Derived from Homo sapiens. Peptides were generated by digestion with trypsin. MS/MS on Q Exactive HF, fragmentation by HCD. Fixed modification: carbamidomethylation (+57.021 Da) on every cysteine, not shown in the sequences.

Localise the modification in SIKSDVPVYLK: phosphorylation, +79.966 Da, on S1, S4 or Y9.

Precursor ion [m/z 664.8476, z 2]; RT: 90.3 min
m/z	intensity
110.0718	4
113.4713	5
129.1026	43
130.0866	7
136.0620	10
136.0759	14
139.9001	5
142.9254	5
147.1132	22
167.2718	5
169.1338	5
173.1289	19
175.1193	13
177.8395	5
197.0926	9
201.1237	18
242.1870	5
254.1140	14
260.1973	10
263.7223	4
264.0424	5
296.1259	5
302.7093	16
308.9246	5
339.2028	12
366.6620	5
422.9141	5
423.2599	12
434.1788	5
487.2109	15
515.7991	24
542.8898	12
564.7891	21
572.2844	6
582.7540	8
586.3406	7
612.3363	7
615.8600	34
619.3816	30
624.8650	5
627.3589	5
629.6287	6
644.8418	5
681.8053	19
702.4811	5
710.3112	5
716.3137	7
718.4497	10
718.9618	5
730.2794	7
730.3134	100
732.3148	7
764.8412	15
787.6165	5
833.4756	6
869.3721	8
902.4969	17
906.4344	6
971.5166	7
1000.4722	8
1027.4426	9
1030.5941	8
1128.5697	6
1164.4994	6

site: S4 | peptide: SIKS[Phospho]DVPVYLK. Checked against b2 at 201.1237, y9^2 at 564.7891 and y8 at 1000.4722: S4 fits, no fit for S1. S4 accounts for y3 at 423.2599, y5 at 619.3816 and y6 at 718.4497, which Y9 cannot do.

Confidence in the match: 99%
Peak annotations:
129.10,y1-H2O
615.86,precursor-H3PO4^2
619.38,y5
515.80,y9-H3PO4^2
147.11,y1
564.79,y9^2
173.13,a2
201.12,b2
902.50,y8-H3PO4
136.08,Y immonium
423.26,y3
718.45,y6
260.20,y2
1030.59,y9-H3PO4
1000.47,y8
130.09,y1-NH3
612.34,b6-H3PO4
971.52,b9-H3PO4
833.48,y7
1128.57,y9
906.43,b8
242.19,y2-H2O
710.31,b6